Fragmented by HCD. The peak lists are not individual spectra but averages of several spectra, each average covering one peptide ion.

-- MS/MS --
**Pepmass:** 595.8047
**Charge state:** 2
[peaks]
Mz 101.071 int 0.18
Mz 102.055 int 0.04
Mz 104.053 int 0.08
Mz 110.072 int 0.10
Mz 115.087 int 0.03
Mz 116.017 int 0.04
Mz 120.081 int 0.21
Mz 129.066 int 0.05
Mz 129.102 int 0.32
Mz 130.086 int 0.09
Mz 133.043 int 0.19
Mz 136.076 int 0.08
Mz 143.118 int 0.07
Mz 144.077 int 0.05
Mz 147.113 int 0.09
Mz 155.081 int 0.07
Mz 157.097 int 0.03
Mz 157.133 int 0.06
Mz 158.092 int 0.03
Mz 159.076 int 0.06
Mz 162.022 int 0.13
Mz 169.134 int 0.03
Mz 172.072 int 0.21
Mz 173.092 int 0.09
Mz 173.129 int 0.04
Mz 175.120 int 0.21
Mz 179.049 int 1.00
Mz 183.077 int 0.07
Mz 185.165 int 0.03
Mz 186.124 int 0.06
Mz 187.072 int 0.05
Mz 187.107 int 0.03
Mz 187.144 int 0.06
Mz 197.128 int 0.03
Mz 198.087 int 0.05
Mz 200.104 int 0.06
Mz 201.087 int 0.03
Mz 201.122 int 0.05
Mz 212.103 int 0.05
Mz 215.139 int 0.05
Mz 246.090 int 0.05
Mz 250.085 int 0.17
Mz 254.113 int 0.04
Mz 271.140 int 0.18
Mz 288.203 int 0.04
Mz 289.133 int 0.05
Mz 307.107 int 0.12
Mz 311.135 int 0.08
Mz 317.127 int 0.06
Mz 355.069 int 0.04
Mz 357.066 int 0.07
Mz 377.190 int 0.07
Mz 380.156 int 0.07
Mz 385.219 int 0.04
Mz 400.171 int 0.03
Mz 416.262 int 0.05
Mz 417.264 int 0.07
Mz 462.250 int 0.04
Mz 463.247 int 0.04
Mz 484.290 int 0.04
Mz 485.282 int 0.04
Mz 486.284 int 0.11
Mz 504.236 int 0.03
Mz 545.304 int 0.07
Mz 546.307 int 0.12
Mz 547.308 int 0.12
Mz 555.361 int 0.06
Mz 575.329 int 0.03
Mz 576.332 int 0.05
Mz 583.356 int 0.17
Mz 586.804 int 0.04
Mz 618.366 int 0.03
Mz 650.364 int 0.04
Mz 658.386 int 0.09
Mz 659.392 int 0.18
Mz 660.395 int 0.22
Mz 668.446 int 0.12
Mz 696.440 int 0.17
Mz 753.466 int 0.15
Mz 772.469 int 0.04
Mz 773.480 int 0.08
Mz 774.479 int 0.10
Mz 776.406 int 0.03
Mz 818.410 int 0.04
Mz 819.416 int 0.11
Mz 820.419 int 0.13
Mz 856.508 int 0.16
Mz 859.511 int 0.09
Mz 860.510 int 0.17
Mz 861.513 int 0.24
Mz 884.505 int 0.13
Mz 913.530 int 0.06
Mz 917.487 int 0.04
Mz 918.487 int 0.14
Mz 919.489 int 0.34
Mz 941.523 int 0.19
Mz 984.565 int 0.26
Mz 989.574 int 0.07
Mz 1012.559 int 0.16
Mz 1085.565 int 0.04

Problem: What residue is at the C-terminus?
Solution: That is cysteine (C).

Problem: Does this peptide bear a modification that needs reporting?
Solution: Yes, the peptide carries carbamidomethylation on C11.

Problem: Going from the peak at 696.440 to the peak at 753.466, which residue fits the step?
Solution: Taking the difference yields 57.026, in agreement with glycine (G), residue mass 57.021.

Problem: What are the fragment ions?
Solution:
  104.053 imm M
  133.043 imm C(cam)
  179.049 y1
  246.090 int(GMG)
  250.085 y2
  307.107 y3
  317.127 int(GMGA)
  385.219 b3
  484.290 b4
  555.361 a5
  583.356 b5
  586.804 precursor-H2O++
  668.446 a6
  696.440 b6
  753.466 b7
  856.508 a8
  884.505 b8
  913.530 a9
  941.523 b9
  984.565 a10
  1012.559 b10

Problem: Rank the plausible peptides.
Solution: LRDVVIGMGAC[+57.0215]
Estimated confidence: 0.99

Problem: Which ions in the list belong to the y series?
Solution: y1, y2 and y3.

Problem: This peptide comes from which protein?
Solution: Purine nucleoside phosphorylase DeoD-type (deoD, P0ABP8), residues 101 to 111.

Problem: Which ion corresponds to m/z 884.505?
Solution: m/z 884.505, ion b8, the first 8 residues (LRDVVIGM), charge 1+.

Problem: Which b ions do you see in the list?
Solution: b3, b4, b5, b6, b7, b8, b9 and b10.